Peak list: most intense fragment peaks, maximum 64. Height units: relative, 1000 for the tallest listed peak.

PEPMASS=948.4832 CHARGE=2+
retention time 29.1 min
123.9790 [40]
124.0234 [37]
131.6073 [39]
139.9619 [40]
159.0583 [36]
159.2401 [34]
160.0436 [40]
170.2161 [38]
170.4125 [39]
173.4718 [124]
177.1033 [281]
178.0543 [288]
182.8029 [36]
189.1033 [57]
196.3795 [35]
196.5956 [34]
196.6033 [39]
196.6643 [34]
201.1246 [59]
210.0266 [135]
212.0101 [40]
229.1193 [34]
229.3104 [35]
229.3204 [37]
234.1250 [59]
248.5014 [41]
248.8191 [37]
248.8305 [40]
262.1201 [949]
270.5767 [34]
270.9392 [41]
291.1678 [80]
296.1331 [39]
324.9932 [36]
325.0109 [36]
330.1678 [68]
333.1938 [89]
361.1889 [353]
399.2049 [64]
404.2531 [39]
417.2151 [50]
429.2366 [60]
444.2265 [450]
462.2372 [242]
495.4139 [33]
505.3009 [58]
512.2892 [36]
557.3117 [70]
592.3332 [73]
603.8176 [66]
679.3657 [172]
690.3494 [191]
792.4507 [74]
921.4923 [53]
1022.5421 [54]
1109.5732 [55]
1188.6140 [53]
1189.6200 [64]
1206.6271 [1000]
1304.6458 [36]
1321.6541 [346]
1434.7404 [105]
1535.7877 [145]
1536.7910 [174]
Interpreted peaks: 291.1678 y(3) +GSK, 404.2531 y(4) +I, 505.3009 y(5) +T, 592.3332 y(6) +S, 679.3657 y(7) +S, 792.4507 y(8) +I, 921.4923 y(9) +E, 1022.5421 y(10) +T, 1109.5732 y(11) +S, 1206.6271 y(12) +P, 603.8176 y(12)²⁺, 1321.6541 y(13) +D, 1434.7404 y(14) +L, 1535.7877 y(15) +T, 262.1201 b(2) +(cam)-FG, 361.1889 b(3) +V, 462.2372 b(4) +T, 690.3494 b(6) +LD, 1304.6458 b(12), 1188.6140 y(12)-H2O, 444.2265 b(4)-H2O, 557.3117 b(5)-H2O, 177.1033 a(1), 234.1250 a(2), 333.1938 a(3), 201.1246 int(VT), 229.1193 int(LD), 330.1678 int(TLD), 429.2366 int(VTLD), 1189.6200 y(12)-H2O M+1, 1536.7910 y(15) M+1
Sequences that fit:
1. (cam)-FGVTLDPSTEISSTIGSK | likely, 75%
Neutral mass: 1894.952 Da

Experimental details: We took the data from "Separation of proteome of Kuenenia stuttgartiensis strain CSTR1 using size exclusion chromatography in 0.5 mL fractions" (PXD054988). Sample from Candidatus Kuenenia stuttgartensis. Sample conditions: run type: fraction series; strain: CSTR1; material: cell extract; extract: size exclusion fraction F17 (0.5 mL); fraction: F17. Peptides were generated by digestion with trypsin. Peptides were fragmented with HCD and the spectra were recorded on Orbitrap Fusion.